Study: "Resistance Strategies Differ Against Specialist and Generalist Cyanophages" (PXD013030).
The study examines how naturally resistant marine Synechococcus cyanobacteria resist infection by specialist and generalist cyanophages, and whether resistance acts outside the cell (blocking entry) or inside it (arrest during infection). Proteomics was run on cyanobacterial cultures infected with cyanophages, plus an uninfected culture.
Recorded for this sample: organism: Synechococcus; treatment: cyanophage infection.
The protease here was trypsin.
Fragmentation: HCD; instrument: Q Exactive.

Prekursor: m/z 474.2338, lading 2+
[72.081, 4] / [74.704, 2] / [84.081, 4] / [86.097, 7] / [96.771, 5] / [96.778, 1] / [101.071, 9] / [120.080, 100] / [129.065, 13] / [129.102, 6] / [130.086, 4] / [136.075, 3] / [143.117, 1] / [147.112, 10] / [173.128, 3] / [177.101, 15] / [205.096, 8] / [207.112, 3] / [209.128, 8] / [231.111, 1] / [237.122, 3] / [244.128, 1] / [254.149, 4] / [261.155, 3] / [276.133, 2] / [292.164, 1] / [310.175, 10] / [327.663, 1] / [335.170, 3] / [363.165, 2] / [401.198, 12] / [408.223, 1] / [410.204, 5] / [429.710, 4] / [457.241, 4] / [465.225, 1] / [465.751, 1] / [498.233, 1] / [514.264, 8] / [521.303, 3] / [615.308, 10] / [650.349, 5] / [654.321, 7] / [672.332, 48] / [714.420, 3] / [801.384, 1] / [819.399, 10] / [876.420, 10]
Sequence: AGFGTGFYK
How sure: very strong, 99%
Alternative assignments: none close
Modified residues: none | Chemical formula: C46H62N10O12 | Error: -1.9 ppm | Backbone bonds with an ion: 8 of 8 | Observed mass: 946.453 Da | Stretches of unproven order: none
Assignments: Imm-F at 120.080, y6 at 672.332, internal-GF-CO at 177.101, b2 at 129.065, y7-H2O++ at 401.198, y8 at 876.420, y2 at 310.175, y1 at 147.112, y5 at 615.308, y7 at 819.399, a2 at 101.071, internal-GF at 205.096, y4 at 514.264, y6-H2O at 654.321, y1-H2O at 129.102, y7++ at 410.204, y1-NH3 at 130.086, y8-H2O++ at 429.710, y3 at 457.241, Imm-K-NH3 at 84.081, Imm-Y at 136.075, b3 at 276.133, internal-GFGT at 363.165, y2-H2O at 292.164, y6-H2O++ at 327.663, precursor-H2O++ at 465.225, y7-H2O at 801.384